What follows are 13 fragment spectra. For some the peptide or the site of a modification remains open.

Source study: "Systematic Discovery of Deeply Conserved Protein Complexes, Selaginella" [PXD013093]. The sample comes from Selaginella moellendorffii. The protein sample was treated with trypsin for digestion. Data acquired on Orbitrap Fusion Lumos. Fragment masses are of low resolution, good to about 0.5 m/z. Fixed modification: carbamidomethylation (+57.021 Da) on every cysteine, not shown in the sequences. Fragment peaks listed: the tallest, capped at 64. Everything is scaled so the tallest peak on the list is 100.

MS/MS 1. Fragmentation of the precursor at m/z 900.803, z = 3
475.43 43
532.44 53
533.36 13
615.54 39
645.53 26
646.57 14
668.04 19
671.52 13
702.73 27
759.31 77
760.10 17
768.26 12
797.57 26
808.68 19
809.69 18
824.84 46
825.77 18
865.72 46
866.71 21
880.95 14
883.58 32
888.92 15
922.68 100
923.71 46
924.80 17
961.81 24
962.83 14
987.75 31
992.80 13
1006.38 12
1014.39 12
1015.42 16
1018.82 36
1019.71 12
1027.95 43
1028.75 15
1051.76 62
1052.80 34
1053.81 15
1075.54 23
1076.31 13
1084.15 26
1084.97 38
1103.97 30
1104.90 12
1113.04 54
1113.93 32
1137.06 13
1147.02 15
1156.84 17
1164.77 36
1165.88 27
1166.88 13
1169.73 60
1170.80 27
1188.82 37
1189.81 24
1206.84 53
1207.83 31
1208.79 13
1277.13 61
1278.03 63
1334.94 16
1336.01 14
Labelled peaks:
ion	m/z
y4	475.43
y5	532.44
y6	645.53
y7	808.68
y8	865.72
y9	922.68
y10	1051.76
y11	1164.77
y12	1278.03
b6	671.52
b11	1206.84
b13	1334.94
b13 2+	668.04
b15 2+	768.26
b16 2+	824.84
b20 2+	1027.95
b21 2+	1084.15
b22 2+	1113.04
b25 2+	1277.13
b14-H2O 2+	702.73
b20-H2O 2+	1018.82
b22-H2O 2+	1103.97
y5 13C	533.36
y6 13C	646.57
y8 13C	866.71
y9 13C	923.71
y10 13C	1052.80
y11 13C	1165.88
b11 13C	1207.83
b13 13C	1336.01
Best hit: VTILDESSM(ox)TIGASLIEGGYLGSQLK isolated at M+2 - 99%
Calculated mass: 2697.3783 Da; Intensity explained: 58%; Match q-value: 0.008

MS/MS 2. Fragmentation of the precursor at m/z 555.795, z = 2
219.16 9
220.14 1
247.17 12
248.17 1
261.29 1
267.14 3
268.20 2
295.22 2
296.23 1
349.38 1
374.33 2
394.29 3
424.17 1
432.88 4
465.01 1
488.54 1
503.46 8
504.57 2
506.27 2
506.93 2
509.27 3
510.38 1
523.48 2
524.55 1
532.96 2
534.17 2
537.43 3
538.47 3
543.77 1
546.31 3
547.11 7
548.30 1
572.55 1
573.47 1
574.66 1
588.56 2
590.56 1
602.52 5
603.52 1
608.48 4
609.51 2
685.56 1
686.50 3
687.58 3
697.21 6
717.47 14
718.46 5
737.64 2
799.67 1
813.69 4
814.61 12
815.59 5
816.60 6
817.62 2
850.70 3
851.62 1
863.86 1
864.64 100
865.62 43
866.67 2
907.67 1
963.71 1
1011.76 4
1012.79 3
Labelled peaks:
ion	m/z
y5	503.46
y6	602.52
y7	717.47
y8	864.64
y8 2+	432.88
y9	1011.76
b2	247.17
b3	394.29
b4	509.27
b5	608.48
b7	850.70
a2	219.16
prec-H2O 2+	547.11
y5 13C	504.57
b4 13C	510.38
y6 13C	603.52
b5 13C	609.51
y7 13C	718.46
b7 13C	851.62
y8 13C	865.62
y9 13C	1012.79
Best hit: VFFDVEIGGK - 99%
Calculated mass: 1109.5757 Da; Intensity explained: 71%; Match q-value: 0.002

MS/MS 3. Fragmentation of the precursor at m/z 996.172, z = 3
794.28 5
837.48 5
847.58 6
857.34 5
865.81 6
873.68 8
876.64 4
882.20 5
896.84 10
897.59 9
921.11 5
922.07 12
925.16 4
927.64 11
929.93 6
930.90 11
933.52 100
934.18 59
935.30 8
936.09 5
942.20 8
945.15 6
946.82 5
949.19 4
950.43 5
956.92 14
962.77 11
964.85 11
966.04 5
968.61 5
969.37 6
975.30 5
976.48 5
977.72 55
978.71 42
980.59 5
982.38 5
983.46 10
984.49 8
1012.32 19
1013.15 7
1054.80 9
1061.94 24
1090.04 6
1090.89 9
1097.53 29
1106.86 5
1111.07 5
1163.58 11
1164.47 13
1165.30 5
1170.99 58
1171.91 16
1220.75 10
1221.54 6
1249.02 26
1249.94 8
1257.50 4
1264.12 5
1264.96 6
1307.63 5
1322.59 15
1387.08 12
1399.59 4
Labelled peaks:
ion	m/z
y17 2+	930.90
y18 2+	1012.32
y19 2+	1061.94
y20 2+	1097.53
y21 2+	1170.99
y23 2+	1249.02
y24 2+	1322.59
y25 2+	1387.08
Best hit: LTEFGVFAVYDASNRPIW(kyn)TSTAQPSPK - 30%; or other - 70%

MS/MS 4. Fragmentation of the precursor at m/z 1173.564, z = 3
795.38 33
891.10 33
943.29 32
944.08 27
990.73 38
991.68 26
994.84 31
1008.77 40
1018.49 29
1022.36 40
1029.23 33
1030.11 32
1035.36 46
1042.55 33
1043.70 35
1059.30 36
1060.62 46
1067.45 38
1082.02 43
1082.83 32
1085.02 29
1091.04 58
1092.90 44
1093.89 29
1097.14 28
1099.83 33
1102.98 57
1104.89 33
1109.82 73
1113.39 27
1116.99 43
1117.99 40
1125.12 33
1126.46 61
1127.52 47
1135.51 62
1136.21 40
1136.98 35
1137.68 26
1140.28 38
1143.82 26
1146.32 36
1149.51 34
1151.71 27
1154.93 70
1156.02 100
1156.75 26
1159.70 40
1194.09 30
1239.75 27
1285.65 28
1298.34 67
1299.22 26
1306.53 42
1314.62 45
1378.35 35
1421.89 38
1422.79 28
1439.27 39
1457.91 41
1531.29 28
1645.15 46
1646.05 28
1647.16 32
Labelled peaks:
ion	m/z
y8	795.38
y10	1022.36
y11	1137.68
y20 2+	1102.98
y21 2+	1159.70
y28 2+	1457.91
y29 2+	1531.29
b20 2+	1082.02
b13 or y25 2+	1314.62
Best hit: SEQLFASQGGPVLFSQIENEYGN(deam)VQGSYGINGK - 30%; or SEQLFASQGGPVLFSQIEN(deam)EYGNVQGSYGINGK - 25%; or SEQLFASQGGPVLFSQ(deam)IENEYGNVQGSYGINGK - 10%; or SEQLFASQGGPVLFSQIENEYGNVQGSYGIN(deam)GK - 5%; or other - 30%
Positional isomers that this scan does not fully resolve.

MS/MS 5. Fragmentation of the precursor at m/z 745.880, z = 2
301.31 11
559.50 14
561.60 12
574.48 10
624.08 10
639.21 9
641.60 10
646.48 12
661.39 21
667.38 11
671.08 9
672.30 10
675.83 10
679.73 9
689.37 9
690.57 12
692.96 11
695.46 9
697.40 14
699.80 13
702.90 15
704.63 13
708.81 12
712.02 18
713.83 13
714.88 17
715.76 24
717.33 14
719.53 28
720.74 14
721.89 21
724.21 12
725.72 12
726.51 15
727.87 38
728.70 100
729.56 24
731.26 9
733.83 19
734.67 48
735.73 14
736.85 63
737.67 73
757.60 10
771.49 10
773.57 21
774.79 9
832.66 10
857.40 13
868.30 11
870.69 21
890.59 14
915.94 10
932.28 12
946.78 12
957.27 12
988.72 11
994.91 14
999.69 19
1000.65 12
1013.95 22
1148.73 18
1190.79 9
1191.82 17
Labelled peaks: no ion series assigned
Best hit: unidentified

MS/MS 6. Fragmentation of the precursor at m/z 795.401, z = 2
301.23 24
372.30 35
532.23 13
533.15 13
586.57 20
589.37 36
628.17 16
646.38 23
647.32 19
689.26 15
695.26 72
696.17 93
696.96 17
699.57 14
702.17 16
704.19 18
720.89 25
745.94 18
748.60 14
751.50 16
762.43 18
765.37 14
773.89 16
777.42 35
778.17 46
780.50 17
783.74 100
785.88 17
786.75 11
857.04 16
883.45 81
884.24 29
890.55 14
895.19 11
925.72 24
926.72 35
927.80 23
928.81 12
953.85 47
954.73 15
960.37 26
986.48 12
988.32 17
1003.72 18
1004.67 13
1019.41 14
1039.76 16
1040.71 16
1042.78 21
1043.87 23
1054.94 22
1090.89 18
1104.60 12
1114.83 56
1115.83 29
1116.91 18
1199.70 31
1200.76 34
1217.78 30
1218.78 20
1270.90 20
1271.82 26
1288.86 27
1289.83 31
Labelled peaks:
ion	m/z
y3	301.23
y4	372.30
y6	586.57
y7	699.57
y10	1090.89
b6	777.42
b7	890.55
b8	1003.72
b9	1104.60
b10	1217.78
b11	1288.86
b10-H2O	1199.70
b11-H2O	1270.90
b8 13C	1004.67
b10 13C	1218.78
Best hit: GYDYYDIITIAPGK isolated at M+1 - 99%
Calculated mass: 1587.7821 Da; Intensity explained: 20%; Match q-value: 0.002

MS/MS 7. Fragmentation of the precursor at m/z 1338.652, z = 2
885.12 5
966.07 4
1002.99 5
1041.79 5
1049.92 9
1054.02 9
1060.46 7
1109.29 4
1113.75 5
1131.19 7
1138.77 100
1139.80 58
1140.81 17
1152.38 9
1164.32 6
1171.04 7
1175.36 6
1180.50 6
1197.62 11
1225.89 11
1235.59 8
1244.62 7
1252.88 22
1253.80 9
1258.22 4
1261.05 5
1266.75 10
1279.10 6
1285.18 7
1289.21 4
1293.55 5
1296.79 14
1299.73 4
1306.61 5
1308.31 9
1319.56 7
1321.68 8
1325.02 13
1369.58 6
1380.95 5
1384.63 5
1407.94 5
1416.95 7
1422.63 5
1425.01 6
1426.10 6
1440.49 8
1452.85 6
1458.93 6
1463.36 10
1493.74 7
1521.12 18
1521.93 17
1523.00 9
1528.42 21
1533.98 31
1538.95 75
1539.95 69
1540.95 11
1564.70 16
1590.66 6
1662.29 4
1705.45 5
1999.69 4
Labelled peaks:
ion	m/z
y9	1041.79
y10	1138.77
y11	1252.88
y12	1380.95
y14	1564.70
b12	1225.89
b13	1296.79
b14	1425.01
b15	1538.95
b14-NH3	1407.94
y10 13C	1139.80
y11 13C	1253.80
b14 13C	1426.10
b15 13C	1539.95
Best hit: TDPDAANLINSLAQNPPTFLSMFAQ - 65%; or other - 35%

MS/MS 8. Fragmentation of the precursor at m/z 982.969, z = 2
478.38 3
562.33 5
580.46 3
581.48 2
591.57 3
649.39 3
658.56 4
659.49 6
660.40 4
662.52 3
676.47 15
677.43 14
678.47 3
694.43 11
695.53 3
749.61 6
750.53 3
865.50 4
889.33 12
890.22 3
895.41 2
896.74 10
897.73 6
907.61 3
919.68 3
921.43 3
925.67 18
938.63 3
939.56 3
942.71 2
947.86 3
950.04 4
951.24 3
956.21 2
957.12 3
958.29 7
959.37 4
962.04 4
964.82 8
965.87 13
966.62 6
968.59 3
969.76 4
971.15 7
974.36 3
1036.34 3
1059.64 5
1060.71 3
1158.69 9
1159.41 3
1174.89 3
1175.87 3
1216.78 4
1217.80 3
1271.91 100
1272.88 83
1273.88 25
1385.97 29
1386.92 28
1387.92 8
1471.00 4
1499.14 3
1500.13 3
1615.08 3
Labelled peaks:
ion	m/z
y3	478.38
y4	591.57
y5	662.52
y6	749.61
y7	896.74
y8	1059.64
y9	1174.89
y10	1271.91
y11	1385.97
y14 2+	889.33
b5	580.46
b6	694.43
b10	1216.78
b5-H2O	562.33
b6-H2O	676.47
b6 13C	695.53
y6 13C	750.53
y7 13C	897.73
y8 13C	1060.71
y9 13C	1175.87
b10 13C	1217.80
y10 13C	1272.88
y11 13C	1386.92
Best hit: TSYDLNPDYFSALLW(diox)K - 85%; or other - 15%
Calculated mass: 1963.9204 Da; Intensity explained: 62%; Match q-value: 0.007

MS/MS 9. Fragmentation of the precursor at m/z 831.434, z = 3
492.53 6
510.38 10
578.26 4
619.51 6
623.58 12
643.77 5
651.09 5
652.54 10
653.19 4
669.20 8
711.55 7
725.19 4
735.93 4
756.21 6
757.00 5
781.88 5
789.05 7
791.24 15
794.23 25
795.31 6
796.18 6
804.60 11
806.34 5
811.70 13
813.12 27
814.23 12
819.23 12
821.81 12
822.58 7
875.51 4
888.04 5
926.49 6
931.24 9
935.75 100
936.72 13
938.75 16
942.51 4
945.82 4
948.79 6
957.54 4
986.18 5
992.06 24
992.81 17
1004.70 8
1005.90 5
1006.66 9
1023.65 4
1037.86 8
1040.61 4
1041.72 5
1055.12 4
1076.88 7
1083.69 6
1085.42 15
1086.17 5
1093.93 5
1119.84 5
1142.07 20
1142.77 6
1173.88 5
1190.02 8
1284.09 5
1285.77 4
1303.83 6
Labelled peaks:
ion	m/z
y8	1004.70
y11	1303.83
y11 2+	652.54
y16 2+	935.75
y17 2+	992.06
y18 2+	1041.72
y19 2+	1085.42
y20 2+	1142.07
y21 3+	794.23
b5	510.38
b6	623.58
b21 2+	1173.88
b5-H2O	492.53
Best hit: IPISVLPPDKEPSN(deam)GCHLYNLK - 60%; or IPISVLPPDKEPSNGCHLYN(deam)LK - 25%; or other - 15%
Positional isomers that this scan does not fully resolve.

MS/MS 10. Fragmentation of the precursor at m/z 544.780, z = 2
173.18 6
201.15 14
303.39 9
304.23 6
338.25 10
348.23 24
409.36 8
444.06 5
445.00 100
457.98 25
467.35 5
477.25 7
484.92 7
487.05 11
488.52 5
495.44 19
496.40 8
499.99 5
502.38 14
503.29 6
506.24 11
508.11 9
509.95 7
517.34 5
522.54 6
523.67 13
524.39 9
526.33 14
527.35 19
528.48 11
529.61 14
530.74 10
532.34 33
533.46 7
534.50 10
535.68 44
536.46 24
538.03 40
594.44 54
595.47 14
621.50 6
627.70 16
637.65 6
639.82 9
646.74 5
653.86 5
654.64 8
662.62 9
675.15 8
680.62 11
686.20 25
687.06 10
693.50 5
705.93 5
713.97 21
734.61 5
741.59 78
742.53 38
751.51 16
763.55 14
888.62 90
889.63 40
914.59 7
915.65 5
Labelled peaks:
ion	m/z
y2	338.25
y3	409.36
y5	594.44
y6	741.59
y7	888.62
y7 2+	445.00
b2	201.15
b3	348.23
b4	495.44
b6	680.62
b7	751.51
b8	914.59
b4-H2O	477.25
b5-H2O	534.50
b7-NH3	734.61
a2	173.18
a4	467.35
prec-H2O 2+	535.68
b4 13C	496.40
y5 13C	595.47
y6 13C	742.53
y7 13C	889.63
Best hit: SLFFGQAYR - 99%
Calculated mass: 1087.5451 Da; Intensity explained: 56%; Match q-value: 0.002; Specificity: one end was not made by the enzyme

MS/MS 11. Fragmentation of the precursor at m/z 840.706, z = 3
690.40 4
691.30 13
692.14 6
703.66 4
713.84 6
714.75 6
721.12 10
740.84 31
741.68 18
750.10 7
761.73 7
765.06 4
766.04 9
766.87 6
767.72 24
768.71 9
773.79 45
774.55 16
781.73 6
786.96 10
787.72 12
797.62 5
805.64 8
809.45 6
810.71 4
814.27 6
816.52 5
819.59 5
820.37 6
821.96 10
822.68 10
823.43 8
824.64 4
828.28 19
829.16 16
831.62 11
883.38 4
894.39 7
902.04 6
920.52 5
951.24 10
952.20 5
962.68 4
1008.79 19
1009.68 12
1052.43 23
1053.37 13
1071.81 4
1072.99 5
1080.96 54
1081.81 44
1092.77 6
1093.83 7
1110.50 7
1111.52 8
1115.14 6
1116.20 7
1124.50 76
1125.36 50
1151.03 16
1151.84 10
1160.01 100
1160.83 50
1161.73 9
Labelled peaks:
ion	m/z
y13 2+	786.96
y18 2+	1052.43
y19 2+	1080.96
y19 3+	721.12
y20 2+	1124.50
y21 2+	1160.01
y21 3+	773.79
b15-H2O 2+	766.04
Best hit: AEASGSDN(deam)TIFSGYFHMPESGWK isolated at M+1 - 50%; or AEASGSDNTIFSGYFHMPESGWK isolated at M+2 - 10%; or other - 40%
A deamidated peptide is hard to tell from a heavier isotope of the unmodified one.

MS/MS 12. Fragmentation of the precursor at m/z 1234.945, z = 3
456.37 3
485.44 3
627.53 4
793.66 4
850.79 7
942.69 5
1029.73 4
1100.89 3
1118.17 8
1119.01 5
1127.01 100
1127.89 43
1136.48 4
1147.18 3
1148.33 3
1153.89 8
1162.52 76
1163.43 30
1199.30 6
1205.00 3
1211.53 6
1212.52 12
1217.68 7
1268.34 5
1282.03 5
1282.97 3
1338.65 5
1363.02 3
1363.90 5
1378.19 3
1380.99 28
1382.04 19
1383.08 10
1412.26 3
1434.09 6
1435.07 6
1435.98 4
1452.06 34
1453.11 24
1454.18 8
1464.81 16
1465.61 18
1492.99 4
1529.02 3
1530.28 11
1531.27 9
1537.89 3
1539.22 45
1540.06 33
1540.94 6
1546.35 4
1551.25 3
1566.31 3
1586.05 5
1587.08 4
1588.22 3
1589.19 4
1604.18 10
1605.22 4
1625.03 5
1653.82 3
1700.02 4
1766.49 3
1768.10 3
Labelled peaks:
ion	m/z
y3	485.44
y21 2+	1127.01
y22 2+	1162.52
y23 2+	1211.53
y24 2+	1268.34
y29 2+	1539.22
b6	627.53
b14	1452.06
b28 2+ or b13	1380.99
b14 13C	1453.11
Best hit: SVVIEVPTNNDIVAPGAEVVNGPDDTASSQLEFYR - 90%
Calculated mass: 3701.8061 Da; Intensity explained: 45%; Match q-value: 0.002; Specificity: one end was not made by the enzyme

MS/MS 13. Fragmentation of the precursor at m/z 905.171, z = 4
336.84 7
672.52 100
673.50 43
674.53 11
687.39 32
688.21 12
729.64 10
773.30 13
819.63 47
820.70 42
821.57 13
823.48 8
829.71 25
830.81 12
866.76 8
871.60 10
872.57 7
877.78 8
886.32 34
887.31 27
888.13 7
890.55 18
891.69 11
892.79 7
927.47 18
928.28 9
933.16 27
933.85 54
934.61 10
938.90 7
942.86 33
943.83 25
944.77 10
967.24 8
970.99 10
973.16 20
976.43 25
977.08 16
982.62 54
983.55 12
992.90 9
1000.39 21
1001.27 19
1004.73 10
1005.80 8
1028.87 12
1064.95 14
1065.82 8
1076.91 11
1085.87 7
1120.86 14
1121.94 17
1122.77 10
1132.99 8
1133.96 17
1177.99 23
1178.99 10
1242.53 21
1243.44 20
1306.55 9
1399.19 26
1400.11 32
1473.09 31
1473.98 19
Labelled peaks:
ion	m/z
y7	672.52
y7 2+	336.84
y8	819.63
y9	890.55
y10	1004.73
y17 2+	866.76
b18 3+	687.39
b22 3+	829.71
b25 2+	1400.11
y7 13C	673.50
y9 13C	891.69
y10 13C	1005.80
Best hit: HFHDCFVNGCDASILLDGANLEQNAFPNAGSAR - 90%
Calculated mass: 3616.6212 Da; Intensity explained: 28%; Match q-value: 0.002; Specificity: one end was not made by the enzyme